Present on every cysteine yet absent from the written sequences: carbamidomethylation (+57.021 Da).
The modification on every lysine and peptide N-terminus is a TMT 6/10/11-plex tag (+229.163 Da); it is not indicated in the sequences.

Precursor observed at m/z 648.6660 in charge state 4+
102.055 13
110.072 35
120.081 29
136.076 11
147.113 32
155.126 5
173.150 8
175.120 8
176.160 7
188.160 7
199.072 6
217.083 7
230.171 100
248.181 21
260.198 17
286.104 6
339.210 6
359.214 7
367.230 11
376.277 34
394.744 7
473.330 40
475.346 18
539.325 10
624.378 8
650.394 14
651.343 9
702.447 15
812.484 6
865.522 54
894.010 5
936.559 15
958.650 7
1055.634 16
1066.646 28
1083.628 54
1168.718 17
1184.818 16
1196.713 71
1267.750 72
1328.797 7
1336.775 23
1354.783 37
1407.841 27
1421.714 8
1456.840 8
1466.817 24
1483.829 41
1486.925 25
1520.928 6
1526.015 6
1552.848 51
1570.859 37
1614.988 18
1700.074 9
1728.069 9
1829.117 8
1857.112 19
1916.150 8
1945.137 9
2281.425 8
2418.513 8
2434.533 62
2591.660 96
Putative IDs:
  HQVKDLLDLIKQPK: 90%
Mods: only the fixed ones
Chemical formula: C108[13C]16H211N25[15N]4O29
Calculated monoisotopic mass: 2590.6346 Da
Error: +0.1 ppm
Share of listed intensity explained: 29%
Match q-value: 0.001
Source protein: Sister chromatid cohesion protein PDS5 homolog B (PDS5B, Q9NTI5)
Protein's organism: Homo sapiens
Peaks accounted for:
376.277 → y1
473.330 → y2
958.650 → y4
1184.818 → y6
1526.015 → y9
367.230 → b1
1066.646 → b5
1407.841 → b8
1520.928 → b9
2591.660 → p
110.072 → imm H
230.171 → cleaved tag

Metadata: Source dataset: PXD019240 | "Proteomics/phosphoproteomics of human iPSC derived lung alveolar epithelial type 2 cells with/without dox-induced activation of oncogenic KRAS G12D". Sample source (organism): Homo sapiens. Experimental condition: strain: iPSC line with NKX2-1 GFP and SFTPC tdTomato reporters; material: iPSC-derived alveolar epithelial type 2 cells; genotype: doxycycline-inducible KRAS G12D in AAVS1; extract: whole proteome; tmt mix: doxycycline vs vehicle. The protein sample was treated with trypsin for digestion. Tandem mass spectra were obtained on Q Exactive HF-X. Charge deconvolution was applied to those fragments whose charge was readable.